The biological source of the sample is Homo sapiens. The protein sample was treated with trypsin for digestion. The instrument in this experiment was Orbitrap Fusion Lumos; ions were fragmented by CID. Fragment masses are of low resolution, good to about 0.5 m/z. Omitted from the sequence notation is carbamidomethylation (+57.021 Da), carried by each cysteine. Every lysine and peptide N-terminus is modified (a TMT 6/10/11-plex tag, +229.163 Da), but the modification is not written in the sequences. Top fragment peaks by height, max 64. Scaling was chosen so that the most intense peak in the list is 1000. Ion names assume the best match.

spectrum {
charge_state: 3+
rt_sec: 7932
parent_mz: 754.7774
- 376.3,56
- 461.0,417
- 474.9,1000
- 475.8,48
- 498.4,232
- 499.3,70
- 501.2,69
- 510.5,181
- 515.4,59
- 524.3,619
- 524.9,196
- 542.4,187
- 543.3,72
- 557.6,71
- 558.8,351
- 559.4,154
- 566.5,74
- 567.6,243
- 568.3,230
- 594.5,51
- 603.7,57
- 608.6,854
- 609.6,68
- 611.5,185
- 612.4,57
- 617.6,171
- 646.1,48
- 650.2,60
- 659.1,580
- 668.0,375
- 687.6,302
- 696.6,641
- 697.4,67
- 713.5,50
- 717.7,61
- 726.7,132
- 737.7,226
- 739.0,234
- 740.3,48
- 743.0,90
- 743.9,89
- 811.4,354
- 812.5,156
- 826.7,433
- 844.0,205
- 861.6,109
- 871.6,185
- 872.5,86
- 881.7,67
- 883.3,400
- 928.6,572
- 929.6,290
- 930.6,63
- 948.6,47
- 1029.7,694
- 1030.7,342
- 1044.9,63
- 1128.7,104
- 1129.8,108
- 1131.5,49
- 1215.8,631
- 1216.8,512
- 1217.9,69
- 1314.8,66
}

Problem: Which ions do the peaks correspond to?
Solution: 498.4 -> y4 | 611.5 -> y5 +L | 871.6 -> y7 +IF | 928.6 -> y8 +G | 1029.7 -> y9 +T | 515.4 -> y9^2 | 1128.7 -> y10 +V | 1215.8 -> y11 +S | 608.6 -> y11^2 | 1314.8 -> y12 +V | 726.7 -> y13^2 +H | 542.4 -> b3 +IAQ | 811.4 -> b6 +PGD | 948.6 -> b7 +H | 474.9 -> b7^2 | 567.6 -> b9^2 +VS | 617.6 -> b10^2 +V | 668.0 -> b11^2 +T | 696.6 -> b12^2 +G | 826.7 -> b14^2 +IF | 883.3 -> b15^2 +L | 558.8 -> b9-18^2 | 659.1 -> b11-18^2 | 687.6 -> b12-18^2 | 524.3 -> b8^2 or b3-18 | 499.3 -> y4 13C | 543.3 -> b3 13C | 612.4 -> y5 13C | 872.5 -> y7 13C | 929.6 -> y8 13C | 1030.7 -> y9 13C | 1216.8 -> y11 13C

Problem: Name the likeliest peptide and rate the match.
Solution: IAQPGDHVSVTGIFLPILR
Match confidence: confident
Lower-ranked matches: nothing close

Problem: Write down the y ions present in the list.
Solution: y4, y5, y7, y8, y9, y10, y11, y12 and y13.